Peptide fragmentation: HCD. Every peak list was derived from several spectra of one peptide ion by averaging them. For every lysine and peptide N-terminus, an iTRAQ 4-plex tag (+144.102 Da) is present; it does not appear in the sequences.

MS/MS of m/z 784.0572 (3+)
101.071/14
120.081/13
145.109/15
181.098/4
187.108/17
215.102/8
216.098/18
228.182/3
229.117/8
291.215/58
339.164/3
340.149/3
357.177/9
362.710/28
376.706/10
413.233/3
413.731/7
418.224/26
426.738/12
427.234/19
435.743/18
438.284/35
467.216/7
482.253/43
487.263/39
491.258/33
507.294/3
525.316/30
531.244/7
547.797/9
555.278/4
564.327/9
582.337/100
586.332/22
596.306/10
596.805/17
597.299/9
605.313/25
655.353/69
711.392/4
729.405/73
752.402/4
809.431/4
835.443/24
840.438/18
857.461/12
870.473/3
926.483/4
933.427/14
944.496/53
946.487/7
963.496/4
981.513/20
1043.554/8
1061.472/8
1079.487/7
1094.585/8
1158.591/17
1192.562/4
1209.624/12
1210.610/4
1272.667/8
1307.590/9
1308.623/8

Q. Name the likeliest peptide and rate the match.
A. LGGDVS(+79.97)PTQIDVSQFGSFK (very strong)

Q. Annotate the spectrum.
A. 101.07 [imm Q]; 120.08 [imm F]; 145.11 [intact tag]; 187.11 [VS internal]; 215.10 [DV internal]; 216.10 [SQ internal]; 229.12 [ID internal]; 291.22 [y(1)]; 357.18 [QID internal]; 438.28 [y(2)]; 487.26 [b(4)]; 525.32 [y(3)]; 555.28 [PTQID internal]; 564.33 [y(4)-H2O]; 582.34 [y(4)]; 586.33 [b(5)]; 655.35 [b(6)-H3PO4]; 711.39 [y(5)-H2O]; 729.41 [y(5)]; 752.40 [b(7)-H3PO4]; 840.44 [y(6)-NH3]; 857.46 [y(6)]; 926.48 [y(7)-H2O]; 933.43 [b(8)-H2O]; 944.50 [y(7)]; 981.51 [b(9)-H3PO4]; 1043.55 [y(8)]; 1061.47 [b(9)-H2O]; 1079.49 [b(9)]; 1158.59 [y(9)]; 1192.56 [b(10)]; 1209.62 [b(11)-H3PO4]; 1210.61 [b(11)-H3PO4 13C]; 1307.59 [b(11)]

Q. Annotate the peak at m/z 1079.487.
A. Assignment for m/z 1079.487: b(9), i.e. the first 9 residues (LGGDVSPTQ), charge 1+.

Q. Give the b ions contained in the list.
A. b4, b5, b9, b10 and b11.

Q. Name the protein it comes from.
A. Microtubule-associated protein 1B (Map1b, P14873), residues 1492 to 1510.